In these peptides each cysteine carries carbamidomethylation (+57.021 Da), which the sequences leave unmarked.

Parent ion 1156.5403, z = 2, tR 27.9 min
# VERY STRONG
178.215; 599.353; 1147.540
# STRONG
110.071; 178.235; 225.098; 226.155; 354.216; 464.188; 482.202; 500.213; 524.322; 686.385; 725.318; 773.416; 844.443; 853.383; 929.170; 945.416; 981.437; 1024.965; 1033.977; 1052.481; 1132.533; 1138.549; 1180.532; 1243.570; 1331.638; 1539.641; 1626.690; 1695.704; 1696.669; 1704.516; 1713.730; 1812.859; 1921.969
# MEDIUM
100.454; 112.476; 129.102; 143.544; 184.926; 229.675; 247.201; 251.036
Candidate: HSTSSPQQQAQGCQASSPKQGL - 0.90
PTMs: only the fixed ones; Elemental formula: C92H150N32O36S; Calculated mass: 2311.0611 Da; Mass error: +2.1 ppm; Backbone bonds with an ion: 7 of 21; Precursor neutral mass: 2311.066 Da
What each peak is: y11 (1132.533) | y13 (1331.638) | y17 (1812.859) | b2 (225.098) | b5 (500.213) | b7 (725.318) | b8 (853.383) | b9 (981.437) | b10 (1052.481) | b11 (1180.532) | y12-NH3 (1243.570) | b5-H2O (482.202) | prec-H2O²⁺ (1147.540) | int PK (226.155) | int PKQ (354.216) | immonium H (110.071)

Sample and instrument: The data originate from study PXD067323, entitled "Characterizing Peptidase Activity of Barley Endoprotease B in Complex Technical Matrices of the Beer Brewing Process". Organisms in this study: Hordeum vulgare subsp. vulgare and Komagataella phaffii. The study characterises the cleavage specificity of recombinant barley endoprotease B, secreted by Komagataella phaffii, in four brewing matrices (raw barley, malt, wort and beer). Matrix extracts were incubated in triplicate with the enzyme or with water as a reference. Released peptides were analysed by peptidomics to derive cleavage motifs and gluten peptide hydrolysis. Digestion protocol: none (no protease). The fragmentation method was HCD, and the measurements were made on Orbitrap Fusion Lumos.